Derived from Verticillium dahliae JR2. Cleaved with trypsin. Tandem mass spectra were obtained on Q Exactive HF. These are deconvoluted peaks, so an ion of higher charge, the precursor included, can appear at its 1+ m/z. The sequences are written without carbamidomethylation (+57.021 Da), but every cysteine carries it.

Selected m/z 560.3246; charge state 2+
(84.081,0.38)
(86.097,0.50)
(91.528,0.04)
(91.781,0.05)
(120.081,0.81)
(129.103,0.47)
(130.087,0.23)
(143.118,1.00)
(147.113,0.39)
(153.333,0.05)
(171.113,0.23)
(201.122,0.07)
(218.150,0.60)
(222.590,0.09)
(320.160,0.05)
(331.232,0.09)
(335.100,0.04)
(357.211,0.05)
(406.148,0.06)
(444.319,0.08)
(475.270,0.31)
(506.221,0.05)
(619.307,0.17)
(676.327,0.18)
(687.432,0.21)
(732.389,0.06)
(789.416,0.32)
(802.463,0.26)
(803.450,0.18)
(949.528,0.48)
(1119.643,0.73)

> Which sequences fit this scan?
GLFDKDLIAK
Confidence: 0.99

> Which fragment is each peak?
[(147.113, "y1 +K"), (218.150, "y2 +A"), (331.232, "y3 +I"), (444.319, "y4 +L"), (687.432, "y6 +KD"), (802.463, "y7 +D"), (949.528, "y8 +F"), (475.270, "y8++"), (171.113, "b2 +GL"), (676.327, "b6"), (789.416, "b7 +L"), (129.103, "y1-H2O"), (130.087, "y1-NH3"), (201.122, "y2-NH3"), (143.118, "a2"), (1119.643, "precursor"), (357.211, "internal KDL"), (506.221, "internal FDKD"), (84.081, "Imm-K-NH3"), (86.097, "Imm-L/I"), (120.081, "Imm-F")]

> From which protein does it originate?
Formate dehydrogenase (BJF96_g1329, A0AA44WQ41), residues 238 to 247.

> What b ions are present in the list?
b2, b6 and b7.